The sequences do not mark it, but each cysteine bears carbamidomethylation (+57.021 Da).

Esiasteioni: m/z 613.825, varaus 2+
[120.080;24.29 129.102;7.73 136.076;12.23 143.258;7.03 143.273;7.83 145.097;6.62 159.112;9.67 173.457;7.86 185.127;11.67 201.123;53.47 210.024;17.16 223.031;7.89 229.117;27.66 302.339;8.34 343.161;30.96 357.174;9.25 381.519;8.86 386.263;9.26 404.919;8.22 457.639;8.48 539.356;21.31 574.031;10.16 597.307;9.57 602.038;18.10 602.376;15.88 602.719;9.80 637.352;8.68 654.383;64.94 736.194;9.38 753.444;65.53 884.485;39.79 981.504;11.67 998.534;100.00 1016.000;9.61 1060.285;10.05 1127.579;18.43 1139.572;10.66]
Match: VENMVDQLLR[Label:13C(6)15N(4)], confident
PTMs: a heavy SILAC label on R10; Formula: C45[13C]6H89N11[15N]4O17S; Monoisotopic mass: 1225.6364 Da; Backbone bonds with an ion: 7 of 9; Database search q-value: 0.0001; Species: Homo sapiens; Measured neutral mass: 1225.635 Da; Order not fixed by the main ion series: Q7-L9
Matched peaks:
185.127,y1
539.356,y4
654.383,y5
753.444,y6
884.485,y7
998.534,y8
1127.579,y9
229.117,b2
343.161,b3
637.352,y5-NH3
981.504,y8-NH3
201.123,a2
357.174,internal DQL

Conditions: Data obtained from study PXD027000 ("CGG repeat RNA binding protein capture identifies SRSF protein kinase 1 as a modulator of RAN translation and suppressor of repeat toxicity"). The biological source of the sample is Homo sapiens. The study captures proteins bound to CGG repeat RNA inside cells to find regulators of repeat-associated non-AUG (RAN) translation in FXTAS. HEK293T cells were SILAC-labelled, with light cells expressing a PP7-tagged AUG-nLuc control RNA, medium cells a CGG100 repeat RNA and heavy cells a GGGGCC70 repeat RNA. Tagged RNAs were pulled down via FLAG-tagged PP7 coat protein under basal conditions or after thapsigargin-induced stress, in two independent experiments. Conditions of this sample: strain: HEK293T; material: cells; extract: FLAG pull-down of PP7-tagged RNA. The digesting enzyme was trypsin. Instrument: Orbitrap Fusion (fragmentation by HCD).